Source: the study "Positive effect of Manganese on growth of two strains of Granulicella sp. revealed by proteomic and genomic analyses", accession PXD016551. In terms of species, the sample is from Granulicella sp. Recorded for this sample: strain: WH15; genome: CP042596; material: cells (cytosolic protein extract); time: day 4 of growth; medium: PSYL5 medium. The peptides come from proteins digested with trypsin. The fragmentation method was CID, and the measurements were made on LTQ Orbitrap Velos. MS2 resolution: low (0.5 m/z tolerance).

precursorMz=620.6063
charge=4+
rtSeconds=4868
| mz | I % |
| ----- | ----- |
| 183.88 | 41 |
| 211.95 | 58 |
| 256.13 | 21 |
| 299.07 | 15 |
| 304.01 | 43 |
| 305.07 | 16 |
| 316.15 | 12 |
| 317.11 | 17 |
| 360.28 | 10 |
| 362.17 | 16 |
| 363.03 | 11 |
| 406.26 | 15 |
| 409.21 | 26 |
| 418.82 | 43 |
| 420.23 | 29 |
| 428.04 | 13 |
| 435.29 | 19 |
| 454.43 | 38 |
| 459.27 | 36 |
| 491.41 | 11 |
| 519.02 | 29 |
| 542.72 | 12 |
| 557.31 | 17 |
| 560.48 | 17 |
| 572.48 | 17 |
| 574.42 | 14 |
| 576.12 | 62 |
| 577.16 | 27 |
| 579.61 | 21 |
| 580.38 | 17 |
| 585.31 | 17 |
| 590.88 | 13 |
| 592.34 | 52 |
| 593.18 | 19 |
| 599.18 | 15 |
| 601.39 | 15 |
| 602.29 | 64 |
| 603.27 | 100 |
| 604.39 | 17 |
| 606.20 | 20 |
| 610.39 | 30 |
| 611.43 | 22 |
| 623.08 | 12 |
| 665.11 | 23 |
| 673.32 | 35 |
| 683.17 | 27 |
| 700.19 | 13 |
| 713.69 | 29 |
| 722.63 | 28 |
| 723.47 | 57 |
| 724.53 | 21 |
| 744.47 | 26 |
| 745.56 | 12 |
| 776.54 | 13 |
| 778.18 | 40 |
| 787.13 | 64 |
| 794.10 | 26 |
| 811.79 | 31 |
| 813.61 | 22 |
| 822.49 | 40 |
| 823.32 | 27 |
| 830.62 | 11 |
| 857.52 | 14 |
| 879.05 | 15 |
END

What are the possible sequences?
TAKPLVIIAEDVDGEALATLVVNK
Probability: 0.99
Runners-up: none found

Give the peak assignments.
b5++ (256.13); y3+ (360.28); b8++ (418.82); b9++ (454.43); y4+ (459.27); b10++ (519.02); y5+ (572.48); b6-H2O+ (592.34); b6-H2O+ iso1 (593.18); b6+ (610.39); y13++ (665.11); y6+ (673.32); y14++ (722.63); b7+ (723.47); b7+ iso1 (724.53); y7+ (744.47); y7+ iso1 (745.56); b15++ (776.54); y15++ (787.13); b16++ (811.79); y16++ (822.49); y8+ (857.52); y17++ (879.05)

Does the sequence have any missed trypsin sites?
No missed cleavages.

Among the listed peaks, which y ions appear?
y3, y4, y5, y6, y7, y8, y13, y14, y15, y16 and y17.

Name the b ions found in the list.
b5, b6, b7, b8, b9, b10, b15 and b16.